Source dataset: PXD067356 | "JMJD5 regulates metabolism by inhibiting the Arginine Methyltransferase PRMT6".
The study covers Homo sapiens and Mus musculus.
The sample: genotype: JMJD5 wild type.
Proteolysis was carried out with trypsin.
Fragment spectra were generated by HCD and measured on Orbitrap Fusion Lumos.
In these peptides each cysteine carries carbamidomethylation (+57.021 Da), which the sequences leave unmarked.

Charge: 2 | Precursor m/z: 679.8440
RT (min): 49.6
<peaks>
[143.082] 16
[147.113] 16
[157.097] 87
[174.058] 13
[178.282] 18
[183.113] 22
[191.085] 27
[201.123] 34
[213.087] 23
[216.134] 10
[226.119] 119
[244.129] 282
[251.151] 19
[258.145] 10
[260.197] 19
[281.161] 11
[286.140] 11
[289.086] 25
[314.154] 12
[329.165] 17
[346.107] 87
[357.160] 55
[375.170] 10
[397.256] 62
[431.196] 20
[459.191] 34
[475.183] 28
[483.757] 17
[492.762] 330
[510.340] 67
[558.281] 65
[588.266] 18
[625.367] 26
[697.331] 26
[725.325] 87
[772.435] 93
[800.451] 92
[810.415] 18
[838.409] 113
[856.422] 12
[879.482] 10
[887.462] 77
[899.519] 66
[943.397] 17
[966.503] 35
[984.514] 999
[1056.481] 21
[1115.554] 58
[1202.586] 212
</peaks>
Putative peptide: (+43.01)-ISMPDFDLHLK, probability 85%
Theoretical neutral mass: 1357.6700 Da | Precursor error: +2.5 ppm | Matched intensity: 79% | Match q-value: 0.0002
Labelled peaks: 984.514 = y8 | 492.762 = y8(2+) | 244.129 = b2 | 1202.586 = y10 | 226.119 = b2-18 | 772.435 = y6 | 157.097 = b1 | 725.325 = int(PDFDLH) | 887.462 = y7 | 510.340 = y4 | 558.281 = y9(2+) | 397.256 = y3 | 1115.554 = y9 | 357.160 = b3-18 | 966.503 = y8-18 | 475.183 = int(PDFD) | 625.367 = y5 | 213.087 = int(PD) | 260.197 = y2 | 251.151 = int(LH) | 588.266 = int(PDFDL) | 483.757 = y8-18(2+) | 147.113 = y1 | 216.134 = a2 | 375.170 = b3